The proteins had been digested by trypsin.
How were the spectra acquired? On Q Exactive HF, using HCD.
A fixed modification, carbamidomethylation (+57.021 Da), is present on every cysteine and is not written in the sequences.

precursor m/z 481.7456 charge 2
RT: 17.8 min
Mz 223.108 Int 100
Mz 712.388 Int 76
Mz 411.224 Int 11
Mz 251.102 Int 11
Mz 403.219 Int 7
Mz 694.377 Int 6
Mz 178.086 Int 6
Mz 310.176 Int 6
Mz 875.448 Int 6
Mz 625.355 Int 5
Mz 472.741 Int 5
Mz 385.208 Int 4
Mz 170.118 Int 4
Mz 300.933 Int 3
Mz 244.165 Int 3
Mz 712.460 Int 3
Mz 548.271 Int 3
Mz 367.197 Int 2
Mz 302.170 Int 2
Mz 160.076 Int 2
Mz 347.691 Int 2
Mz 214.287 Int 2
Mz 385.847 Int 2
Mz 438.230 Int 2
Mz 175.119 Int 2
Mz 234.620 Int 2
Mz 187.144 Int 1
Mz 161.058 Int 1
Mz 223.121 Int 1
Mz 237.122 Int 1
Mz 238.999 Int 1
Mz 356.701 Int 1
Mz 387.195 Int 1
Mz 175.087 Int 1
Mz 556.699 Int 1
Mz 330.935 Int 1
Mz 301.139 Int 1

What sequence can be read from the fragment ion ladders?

The neutral mass calculated from the precursor m/z 481.7456 and charge 2+ is 961.477 Da.

y ions in order from the C-terminus, measured from water plus a proton (19.018):
y2 310.176: +291.158 = tentatively K + Y, order unknown
y3 411.224: +101.048 = T
y(n) 625.355: +214.131 = tentatively L/I + T, order unknown
y(n) 712.388: +87.033 = S
y(n) 875.448: +163.060 = Y
The gap from the last y ion to the whole peptide (MH+) is 87.04, which corresponds to S

Combined: SYS(214.131 Da)T(291.158 Da). These steps give only the mass of each gap.

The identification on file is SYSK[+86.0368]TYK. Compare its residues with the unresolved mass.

K[+86.0368] weighs 214.132, for the gap of 214.131.
YK weighs 291.158, for the gap of 291.158.
Calculated mass 961.476 Da; observed 961.477 Da.

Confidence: strong
Assigned peaks: 310.176: y2; 411.224: y3; 625.355: y4; 712.388: y5; 356.701: y5(2+); 875.448: y6; 438.230: y6(2+); 251.102: b2; 694.377: y5-H2O; 347.691: y5-H2O(2+); 223.108: a2; 472.741: precursor-H2O(2+); 302.170: internal SK[+86.0368]; 385.208: internal SK[+86.0368]T-H2O; 403.219: internal SK[+86.0368]T